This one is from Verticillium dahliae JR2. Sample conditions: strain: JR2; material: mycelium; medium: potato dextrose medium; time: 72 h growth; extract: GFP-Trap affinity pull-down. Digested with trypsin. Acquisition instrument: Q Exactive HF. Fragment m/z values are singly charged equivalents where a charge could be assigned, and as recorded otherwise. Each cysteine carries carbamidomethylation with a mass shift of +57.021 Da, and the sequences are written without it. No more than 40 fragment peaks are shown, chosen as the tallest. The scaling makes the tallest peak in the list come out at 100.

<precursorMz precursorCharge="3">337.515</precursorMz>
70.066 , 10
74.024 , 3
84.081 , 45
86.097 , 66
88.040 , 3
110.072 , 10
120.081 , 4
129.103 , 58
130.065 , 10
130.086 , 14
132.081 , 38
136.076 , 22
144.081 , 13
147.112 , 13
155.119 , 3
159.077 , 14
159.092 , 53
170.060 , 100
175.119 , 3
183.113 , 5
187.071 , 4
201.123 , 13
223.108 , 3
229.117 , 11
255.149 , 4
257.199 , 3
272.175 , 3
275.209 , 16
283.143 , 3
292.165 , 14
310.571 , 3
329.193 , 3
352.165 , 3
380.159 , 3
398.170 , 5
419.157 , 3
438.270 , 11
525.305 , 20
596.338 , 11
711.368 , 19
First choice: WIDASYKK
Estimated confidence: secure
Other possibilities: none close
Chemical formula: C48H71N11O13
Calculated monoisotopic mass: 1009.5233 Da
Intensity explained: 56%
Bonds covered: 6 of 7
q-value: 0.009
Neutral mass: 1009.523 Da
Explained peaks: 147.112 is y1, 275.209 is y2, 438.270 is y3, 525.305 is y4, 596.338 is y5, 711.368 is y6, 129.103 is y1-H2O, 130.086 is y1-NH3, 257.199 is y2-H2O, 272.175 is a2, 84.081 is imm. K-NH3, 86.097 is imm. L/I, 88.040 is imm. D, 136.076 is imm. Y, 159.092 is imm. W